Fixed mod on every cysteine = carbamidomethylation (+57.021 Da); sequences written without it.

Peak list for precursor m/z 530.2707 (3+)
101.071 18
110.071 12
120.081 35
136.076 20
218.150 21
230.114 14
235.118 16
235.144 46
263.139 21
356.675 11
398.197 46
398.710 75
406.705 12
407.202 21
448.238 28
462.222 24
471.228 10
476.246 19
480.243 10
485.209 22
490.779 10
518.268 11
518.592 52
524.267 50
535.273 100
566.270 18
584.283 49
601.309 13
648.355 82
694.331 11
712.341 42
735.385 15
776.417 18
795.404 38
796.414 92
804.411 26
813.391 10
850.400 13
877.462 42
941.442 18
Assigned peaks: 218.150 is y2 | 448.238 is y4 | 535.273 is y5 | 648.355 is y6 | 776.417 is y7 | 877.462 is y8 | 235.118 is b2 | 485.209 is b4 | 584.283 is b5 | 712.341 is b6 | 356.675 is b6²⁺ | 813.391 is b7 | 407.202 is b7²⁺ | 941.442 is b8 | 471.228 is b8²⁺ | 566.270 is b5-H2O | 694.331 is b6-H2O | 398.197 is b7-H2O²⁺ | 462.222 is b8-H2O²⁺ | 524.267 is parent-H2O³⁺ | 230.114 is QT internal | 101.071 is Q immonium | 110.071 is H immonium | 136.076 is Y immonium
Ranked matches:
1. HPYSVQTQLSTEAK	very strong
PTMs: none; Formula: C69H109N19O24; Calculated monoisotopic mass: 1587.7893 Da

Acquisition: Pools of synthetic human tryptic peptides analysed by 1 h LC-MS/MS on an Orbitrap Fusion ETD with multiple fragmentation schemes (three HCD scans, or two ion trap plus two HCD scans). Conditions of this sample: run type: standard. The fragments were produced by HCD. The peptides are synthetic standards.